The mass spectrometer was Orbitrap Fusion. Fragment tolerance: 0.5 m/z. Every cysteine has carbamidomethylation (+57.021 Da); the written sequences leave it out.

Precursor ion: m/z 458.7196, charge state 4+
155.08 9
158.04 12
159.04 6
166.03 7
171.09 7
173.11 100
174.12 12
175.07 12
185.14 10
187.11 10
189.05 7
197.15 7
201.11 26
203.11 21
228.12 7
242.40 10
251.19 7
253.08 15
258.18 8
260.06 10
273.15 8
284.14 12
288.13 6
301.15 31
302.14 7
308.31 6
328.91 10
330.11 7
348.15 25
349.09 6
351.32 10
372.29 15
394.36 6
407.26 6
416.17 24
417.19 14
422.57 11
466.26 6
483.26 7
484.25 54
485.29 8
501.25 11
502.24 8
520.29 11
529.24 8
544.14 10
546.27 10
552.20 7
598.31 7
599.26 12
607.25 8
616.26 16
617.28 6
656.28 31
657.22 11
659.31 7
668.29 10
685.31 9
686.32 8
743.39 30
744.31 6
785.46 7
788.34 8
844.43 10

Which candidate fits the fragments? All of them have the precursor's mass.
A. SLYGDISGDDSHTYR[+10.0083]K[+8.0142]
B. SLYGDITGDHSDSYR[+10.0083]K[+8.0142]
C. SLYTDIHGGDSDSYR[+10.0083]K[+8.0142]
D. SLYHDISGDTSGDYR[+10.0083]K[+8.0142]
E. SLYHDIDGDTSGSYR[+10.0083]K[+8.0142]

Final answer: D, SLYHDISGDTSGDYR[+10.0083]K[+8.0142]. Matched b and y ions stand at 6 for A, 7 for B, 9 for C, 17 for D and 15 for E.

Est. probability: 99%
Fragment matches:
mz,ion
155.08,y1
173.11,a2
201.11,b2
251.19,b4(2+)
328.91,y5(2+)
372.29,y6(2+)
466.26,y3-18
483.26,b4-18
484.25,y3
485.29,y3+i
501.25,b4
552.20,y10(2+)
598.31,b5-18
599.26,y4
616.26,b5
656.28,y5
657.22,y5+i
743.39,y6
744.31,y6+i
788.34,a7
844.43,y7